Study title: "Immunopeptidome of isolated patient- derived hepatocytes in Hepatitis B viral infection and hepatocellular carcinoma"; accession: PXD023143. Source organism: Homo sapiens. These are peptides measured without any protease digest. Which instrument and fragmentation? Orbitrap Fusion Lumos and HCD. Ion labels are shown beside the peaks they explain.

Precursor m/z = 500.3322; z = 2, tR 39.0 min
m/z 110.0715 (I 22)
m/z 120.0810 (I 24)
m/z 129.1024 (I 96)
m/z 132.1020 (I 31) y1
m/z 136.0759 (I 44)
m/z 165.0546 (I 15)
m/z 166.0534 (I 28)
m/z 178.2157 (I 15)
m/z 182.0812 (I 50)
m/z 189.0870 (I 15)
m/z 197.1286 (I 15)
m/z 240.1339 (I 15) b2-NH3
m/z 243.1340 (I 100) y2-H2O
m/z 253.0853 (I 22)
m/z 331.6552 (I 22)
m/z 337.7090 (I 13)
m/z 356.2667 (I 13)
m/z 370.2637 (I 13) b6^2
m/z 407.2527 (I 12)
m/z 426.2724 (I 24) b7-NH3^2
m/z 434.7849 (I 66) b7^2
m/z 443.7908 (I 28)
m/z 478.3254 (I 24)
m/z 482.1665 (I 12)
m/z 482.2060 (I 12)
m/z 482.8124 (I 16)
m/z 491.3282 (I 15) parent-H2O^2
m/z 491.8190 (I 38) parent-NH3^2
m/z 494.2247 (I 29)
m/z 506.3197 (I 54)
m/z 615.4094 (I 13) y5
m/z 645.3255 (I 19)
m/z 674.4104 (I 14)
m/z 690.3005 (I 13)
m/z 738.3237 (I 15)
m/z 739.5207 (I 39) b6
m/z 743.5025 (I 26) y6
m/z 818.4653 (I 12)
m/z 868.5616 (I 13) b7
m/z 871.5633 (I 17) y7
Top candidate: KQKKLIEL (confident, 99%)
Mass error: +1.0 ppm
Intensity explained: 38%
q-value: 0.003
From protein: Glucosidase 2 subunit beta (PRKCSH, P14314)
Protein positions: 155-162
Species: Homo sapiens
Order taken from the database: K4-I6